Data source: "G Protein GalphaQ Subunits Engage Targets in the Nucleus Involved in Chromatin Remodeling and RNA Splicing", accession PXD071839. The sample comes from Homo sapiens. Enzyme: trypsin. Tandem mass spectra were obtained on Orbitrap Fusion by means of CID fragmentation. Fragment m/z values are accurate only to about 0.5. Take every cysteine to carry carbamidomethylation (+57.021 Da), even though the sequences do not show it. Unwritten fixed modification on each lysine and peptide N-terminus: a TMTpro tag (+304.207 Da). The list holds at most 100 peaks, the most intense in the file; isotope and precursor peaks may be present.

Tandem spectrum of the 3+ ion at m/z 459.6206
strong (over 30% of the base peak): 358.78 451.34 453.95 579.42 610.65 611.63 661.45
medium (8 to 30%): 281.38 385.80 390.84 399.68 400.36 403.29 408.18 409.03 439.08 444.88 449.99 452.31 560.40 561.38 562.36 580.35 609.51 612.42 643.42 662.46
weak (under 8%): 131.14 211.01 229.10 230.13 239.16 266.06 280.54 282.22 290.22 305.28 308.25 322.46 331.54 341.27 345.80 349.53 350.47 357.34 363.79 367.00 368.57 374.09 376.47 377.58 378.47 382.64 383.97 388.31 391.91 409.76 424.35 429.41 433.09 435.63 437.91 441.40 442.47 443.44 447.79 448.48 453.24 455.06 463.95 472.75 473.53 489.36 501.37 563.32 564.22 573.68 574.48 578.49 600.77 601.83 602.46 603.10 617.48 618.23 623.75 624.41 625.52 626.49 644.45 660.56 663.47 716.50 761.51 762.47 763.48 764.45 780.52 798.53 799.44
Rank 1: AIATHQK
Confidence: secure, 99%
Modifications: only the fixed ones | Calculated monoisotopic mass: 1375.8433 Da | Error: -2.4 ppm | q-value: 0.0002 | Protein: Rapamycin-insensitive companion of mTOR (RICTOR, Q6R327) | Position in protein: 501-507 | Organism: Homo sapiens | Precursor neutral mass: 1375.840 Da | Order taken from the database: A1-I2
Peak annotations: 453.95 precursor-H2O+++, 451.34 y1+, 579.42 y2+, 358.78 y3++, 661.45 b4+, 399.68 b5++, 390.84 b5-H2O++, 562.36 y2-NH3+, 560.40 b3+, 643.42 b4-H2O+, 444.88 y5++, 662.46 b4+ iso1, 452.31 y1+ iso1, 580.35 y2+ iso1, 798.53 b5+, 489.36 b2+, 644.45 b4-H2O+ iso1, 563.32 y2-NH3+ iso1, 716.50 y3+, 799.44 b5+ iso1